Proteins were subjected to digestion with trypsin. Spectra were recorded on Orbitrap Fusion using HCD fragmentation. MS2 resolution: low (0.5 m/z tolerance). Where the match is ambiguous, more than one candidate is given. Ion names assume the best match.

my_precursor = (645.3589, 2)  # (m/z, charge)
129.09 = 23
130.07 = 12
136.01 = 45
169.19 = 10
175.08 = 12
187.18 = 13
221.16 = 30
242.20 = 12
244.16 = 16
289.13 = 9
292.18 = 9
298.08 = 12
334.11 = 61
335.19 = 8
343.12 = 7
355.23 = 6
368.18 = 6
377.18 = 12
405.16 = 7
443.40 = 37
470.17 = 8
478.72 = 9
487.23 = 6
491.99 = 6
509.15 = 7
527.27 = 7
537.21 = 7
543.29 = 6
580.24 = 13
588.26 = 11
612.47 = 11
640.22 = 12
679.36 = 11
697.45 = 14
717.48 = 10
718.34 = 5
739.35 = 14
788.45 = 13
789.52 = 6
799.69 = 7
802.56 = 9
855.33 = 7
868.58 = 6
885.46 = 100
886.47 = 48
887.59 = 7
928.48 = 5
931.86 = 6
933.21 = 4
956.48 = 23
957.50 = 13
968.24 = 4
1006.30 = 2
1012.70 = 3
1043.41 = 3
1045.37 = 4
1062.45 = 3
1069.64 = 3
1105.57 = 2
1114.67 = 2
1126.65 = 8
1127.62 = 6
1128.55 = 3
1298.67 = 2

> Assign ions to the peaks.
487.23 [y5]; 588.26 [y6 +T]; 717.48 [y7 +E]; 788.45 [y8 +A]; 885.46 [y9 +P]; 443.40 [y9(2+)]; 956.48 [y10 +A]; 478.72 [y10(2+)]; 1069.64 [y11 +L]; 1126.65 [y12 +G]; 221.16 [b2 +YG]; 334.11 [b3 +L]; 405.16 [b4 +A]; 129.09 [y1-18]; 868.58 [y9-17]; 377.18 [a4]; 718.34 [y7 iso1]; 789.52 [y8 iso1]; 886.47 [y9 iso1]; 957.50 [y10 iso1]; 1127.62 [y12 iso1]

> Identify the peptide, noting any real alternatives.
YGLAPAETAGLVK
Assignment confidence: near certain, 99%

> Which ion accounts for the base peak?
What appears at m/z 885.46 is y9, namely the last 9 residues (PAETAGLVK), charge 1+.